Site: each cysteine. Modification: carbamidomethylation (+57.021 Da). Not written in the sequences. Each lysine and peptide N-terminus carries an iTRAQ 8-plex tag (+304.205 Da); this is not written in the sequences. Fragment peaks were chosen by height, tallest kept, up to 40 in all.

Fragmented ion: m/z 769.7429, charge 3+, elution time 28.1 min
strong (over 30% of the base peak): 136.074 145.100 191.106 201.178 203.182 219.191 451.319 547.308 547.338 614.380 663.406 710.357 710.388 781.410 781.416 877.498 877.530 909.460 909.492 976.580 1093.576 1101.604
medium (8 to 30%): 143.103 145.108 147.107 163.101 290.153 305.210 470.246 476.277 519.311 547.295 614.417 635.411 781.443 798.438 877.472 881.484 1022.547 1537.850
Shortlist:
- GNAYAQIAIGTDDVYK - 99%
PTMs: only the fixed ones; Theoretical neutral mass: 2306.2368 Da; Error: -13.0 ppm; Backbone bonds with an ion: 9 of 15; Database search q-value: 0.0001; Observed mass: 2306.207 Da
Assignments: imm. Y = 136.074, tag ion = 305.210, y1+ = 451.319, b2+ = 476.277, a3+ = 519.311, b3+ = 547.308, y2+ = 614.380, b4+ = 710.388, b5+ = 781.416, b6+ = 909.460, b7+ = 1022.547, b8+ = 1093.576

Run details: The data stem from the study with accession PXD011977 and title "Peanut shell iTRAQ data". organism=Arachis hypogaea. Conditions of this sample: run type: fraction series; material: shell; extract: high-pH reversed-phase peptide fraction; itraq channels: mixed treatment conditions. The digesting enzyme was trypsin. Instrument | TripleTOF 5600.